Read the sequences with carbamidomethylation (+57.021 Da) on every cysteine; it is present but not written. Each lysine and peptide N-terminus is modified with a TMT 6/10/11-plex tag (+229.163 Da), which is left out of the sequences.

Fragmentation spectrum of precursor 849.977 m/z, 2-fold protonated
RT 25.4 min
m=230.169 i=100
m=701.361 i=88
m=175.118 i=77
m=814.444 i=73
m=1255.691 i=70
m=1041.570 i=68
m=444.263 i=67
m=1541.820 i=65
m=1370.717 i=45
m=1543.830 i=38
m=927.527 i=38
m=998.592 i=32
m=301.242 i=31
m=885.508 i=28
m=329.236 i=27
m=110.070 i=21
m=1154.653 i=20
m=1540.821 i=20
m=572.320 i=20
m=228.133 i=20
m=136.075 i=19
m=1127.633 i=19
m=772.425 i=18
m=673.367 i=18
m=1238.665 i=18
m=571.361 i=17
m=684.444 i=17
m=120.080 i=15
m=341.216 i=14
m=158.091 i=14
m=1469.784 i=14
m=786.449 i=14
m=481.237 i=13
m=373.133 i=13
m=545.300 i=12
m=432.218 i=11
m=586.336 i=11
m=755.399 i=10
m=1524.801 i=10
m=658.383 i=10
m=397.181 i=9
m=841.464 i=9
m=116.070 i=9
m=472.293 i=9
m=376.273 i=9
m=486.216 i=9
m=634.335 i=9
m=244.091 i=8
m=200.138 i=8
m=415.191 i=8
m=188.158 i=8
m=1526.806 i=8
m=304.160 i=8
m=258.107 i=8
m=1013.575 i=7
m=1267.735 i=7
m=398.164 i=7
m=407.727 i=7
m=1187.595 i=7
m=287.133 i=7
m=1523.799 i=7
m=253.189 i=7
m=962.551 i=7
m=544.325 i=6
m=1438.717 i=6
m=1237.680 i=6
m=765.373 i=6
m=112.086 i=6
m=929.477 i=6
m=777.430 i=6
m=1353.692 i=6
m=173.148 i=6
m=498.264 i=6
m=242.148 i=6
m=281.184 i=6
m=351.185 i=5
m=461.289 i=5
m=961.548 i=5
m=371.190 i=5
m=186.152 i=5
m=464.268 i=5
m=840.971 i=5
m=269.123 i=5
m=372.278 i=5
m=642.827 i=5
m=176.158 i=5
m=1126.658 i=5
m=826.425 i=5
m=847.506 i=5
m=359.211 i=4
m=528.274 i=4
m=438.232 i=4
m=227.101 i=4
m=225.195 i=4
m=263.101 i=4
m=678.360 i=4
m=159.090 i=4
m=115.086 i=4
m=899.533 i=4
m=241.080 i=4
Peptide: VDQEIINIIQER
How sure: 0.99
Runners-up: none in contention
Molecular formula: C71[13C]4H128N19[15N]O24 | Calculated monoisotopic mass: 1697.9515 Da | Matched intensity: 69% | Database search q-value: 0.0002
Peak identities:
m/z 112.086: imm R-NH3
m/z 158.091: y1-NH3+
m/z 175.118: y1+
m/z 200.138: internal IN-CO
m/z 228.133: internal IN
m/z 230.169: cleaved tag
m/z 242.148: internal IQ
m/z 244.091: internal DQ
m/z 258.107: internal QE
m/z 287.133: y2-NH3+
m/z 301.242: a1+
m/z 304.160: y2+
m/z 329.236: b1+
m/z 341.216: internal IIN
m/z 371.190: internal QEI
m/z 373.133: internal DQE
m/z 415.191: y3-NH3+
m/z 432.218: y3+
m/z 444.263: b2+
m/z 486.216: internal DQEI
m/z 528.274: y4-NH3+
m/z 544.325: a3+
m/z 545.300: y4+
m/z 572.320: b3+
m/z 658.383: y5+
m/z 673.367: a4+
m/z 701.361: b4+
m/z 755.399: y6-NH3+
m/z 772.425: y6+
m/z 786.449: a5+
m/z 814.444: b5+
m/z 840.971: precursor-H2O++
m/z 841.464: precursor-NH3++
m/z 885.508: y7+
m/z 899.533: a6+
m/z 927.527: b6+
m/z 998.592: y8+
m/z 1013.575: a7+
m/z 1041.570: b7+
m/z 1126.658: a8+
m/z 1127.633: y9+
m/z 1154.653: b8+
m/z 1237.680: y10-H2O+
m/z 1238.665: y10-NH3+
m/z 1255.691: y10+
m/z 1267.735: b9+
m/z 1353.692: y11-NH3+
m/z 1370.717: y11+

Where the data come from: Cleavage enzyme: trypsin. Precursor fragmentation: HCD.